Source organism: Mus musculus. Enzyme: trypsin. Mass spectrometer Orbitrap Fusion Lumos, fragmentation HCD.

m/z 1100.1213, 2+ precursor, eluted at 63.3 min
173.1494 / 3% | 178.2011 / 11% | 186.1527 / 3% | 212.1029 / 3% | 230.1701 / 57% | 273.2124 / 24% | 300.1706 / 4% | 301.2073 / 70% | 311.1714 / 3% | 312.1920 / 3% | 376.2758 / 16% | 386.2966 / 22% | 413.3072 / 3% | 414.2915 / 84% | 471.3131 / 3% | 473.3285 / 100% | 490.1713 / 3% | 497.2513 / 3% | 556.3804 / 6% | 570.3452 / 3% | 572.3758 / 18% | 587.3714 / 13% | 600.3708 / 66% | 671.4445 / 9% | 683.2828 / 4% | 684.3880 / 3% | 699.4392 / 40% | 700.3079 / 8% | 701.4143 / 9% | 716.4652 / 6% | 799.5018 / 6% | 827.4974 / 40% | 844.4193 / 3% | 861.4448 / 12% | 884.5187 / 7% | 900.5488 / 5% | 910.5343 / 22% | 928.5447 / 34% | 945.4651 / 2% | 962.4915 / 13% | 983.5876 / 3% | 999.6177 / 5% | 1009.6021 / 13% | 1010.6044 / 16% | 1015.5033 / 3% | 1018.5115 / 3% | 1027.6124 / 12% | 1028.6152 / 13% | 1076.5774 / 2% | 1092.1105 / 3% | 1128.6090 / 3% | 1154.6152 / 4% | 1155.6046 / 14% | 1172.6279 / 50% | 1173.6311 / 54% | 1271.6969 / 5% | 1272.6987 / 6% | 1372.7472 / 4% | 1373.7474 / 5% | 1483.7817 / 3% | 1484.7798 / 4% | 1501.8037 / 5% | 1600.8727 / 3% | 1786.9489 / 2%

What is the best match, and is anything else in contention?
(tmt)-AIWVQTVPLTC(cam)NNPK(tmt)
Probability correct: 0.99

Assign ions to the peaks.
473.3285	y2
414.2915	b2
301.2073	b1
600.3708	b3
230.1701	tag ion
1173.6311	y8 13C
1172.6279	y8
699.4392	b4
827.4974	b5
928.5447	b6
273.2124	a1
910.5343	b6-H2O
386.2966	a2
572.3758	a3
376.2758	y1
1010.6044	b7-H2O 13C
1155.6046	y8-NH3
1009.6021	b7-H2O
962.4915	y6
587.3714	y3
1028.6152	b7 13C
1027.6124	b7
861.4448	y5
671.4445	a4
701.4143	y4
700.3079	int(PLTC(cam)NN)
1272.6987	y9 13C
799.5018	a5
900.5488	a6
1373.7474	y10 13C
999.6177	a7
1271.6969	y9
1484.7798	y11-NH3 13C
1154.6152	y8-H2O
1372.7472	y10
300.1706	int(IW)
570.3452	y3-NH3
312.1920	int(PLT)
212.1029	int(NP)
844.4193	y5-NH3
684.3880	y4-NH3
1483.7817	y11-NH3
490.1713	int(TC(cam)NN)
945.4651	y6-NH3

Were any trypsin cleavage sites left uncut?
No.